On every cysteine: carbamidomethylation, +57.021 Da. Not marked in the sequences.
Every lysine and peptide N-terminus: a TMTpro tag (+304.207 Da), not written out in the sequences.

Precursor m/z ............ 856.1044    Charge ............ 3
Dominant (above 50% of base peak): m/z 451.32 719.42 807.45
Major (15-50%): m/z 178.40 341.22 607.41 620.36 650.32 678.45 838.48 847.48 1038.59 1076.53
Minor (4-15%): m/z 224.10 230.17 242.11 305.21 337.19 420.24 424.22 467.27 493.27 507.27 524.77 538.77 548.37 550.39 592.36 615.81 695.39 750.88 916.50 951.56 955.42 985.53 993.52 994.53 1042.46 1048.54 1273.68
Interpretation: DSLVQS(ph)CPGSLSLCAGVK
P(correct): 0.99
Theoretical neutral mass: 2565.2829 Da
Precursor error: +3.3 ppm
Backbone bonds with an ion: 12 of 17
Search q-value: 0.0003
Protein: Serine/arginine repetitive matrix protein 2 (SRRM2, Q9UQ35)
Order not fixed by the main ion series: S6-L11
Assignments: 451.32 y1, 719.42 b4, 1076.53 b7-H3PO4, 607.41 y3, 620.36 b3, 838.48 y5, 678.45 y4, 1038.59 y7, 847.48 b5, 341.22 int LVQ, 224.10 int PGS-H2O, 550.39 y2, 951.56 y6, 916.50 b6-H3PO4, 592.36 a3, 420.24 b1, 242.11 int PGS, 507.27 b2, 305.21 whole tag

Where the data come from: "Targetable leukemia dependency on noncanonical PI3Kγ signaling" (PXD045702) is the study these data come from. The origin of the sample is Homo sapiens. Experimental condition: extract: phosphopeptide enrichment (Fe-NTA). Cleaved with trypsin. Spectra from Orbitrap Fusion Lumos, fragmentation method HCD.